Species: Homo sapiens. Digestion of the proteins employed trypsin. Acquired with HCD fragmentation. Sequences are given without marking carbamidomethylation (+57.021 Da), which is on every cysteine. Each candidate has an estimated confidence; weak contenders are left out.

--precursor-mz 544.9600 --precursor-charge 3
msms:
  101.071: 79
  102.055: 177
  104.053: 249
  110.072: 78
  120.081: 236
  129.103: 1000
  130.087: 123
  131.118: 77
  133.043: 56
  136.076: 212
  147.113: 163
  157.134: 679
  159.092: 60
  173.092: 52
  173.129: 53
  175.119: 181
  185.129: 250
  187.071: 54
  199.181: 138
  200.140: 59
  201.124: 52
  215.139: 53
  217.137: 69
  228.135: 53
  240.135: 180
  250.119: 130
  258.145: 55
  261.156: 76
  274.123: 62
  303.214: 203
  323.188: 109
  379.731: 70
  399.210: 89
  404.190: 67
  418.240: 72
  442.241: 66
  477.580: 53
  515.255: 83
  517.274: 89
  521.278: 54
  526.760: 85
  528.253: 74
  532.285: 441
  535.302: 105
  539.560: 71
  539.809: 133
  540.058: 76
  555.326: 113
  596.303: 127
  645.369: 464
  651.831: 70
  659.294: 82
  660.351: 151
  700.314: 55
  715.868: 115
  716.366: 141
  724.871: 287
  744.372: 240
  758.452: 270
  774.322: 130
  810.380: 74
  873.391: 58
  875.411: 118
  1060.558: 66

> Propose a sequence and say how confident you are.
{"AIEKMNGMLLNDRK": "very strong, 99%"}

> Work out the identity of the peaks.
129.103 (y1-H2O), 157.134 (a2), 645.369 (y5), 532.285 (y4), 724.871 (y12++), 758.452 (y6), 185.129 (b2), 104.053 (imm M), 744.372 (b7), 303.214 (y2), 240.135 (internal EK-H2O), 102.055 (imm E), 147.113 (y1), 660.351 (y11++), 716.366 (y12-H2O++ iso1), 596.303 (y10++), 130.087 (y1-NH3), 875.411 (b8), 715.868 (y12-H2O++), 323.188 (y5++), 515.255 (y4-NH3), 418.240 (y3), 379.731 (y6++), 651.831 (y11-NH3++), 1060.558 (y9), 200.140 (internal LN-CO), 258.145 (internal EK), 521.278 (y13+++), 228.135 (internal LN)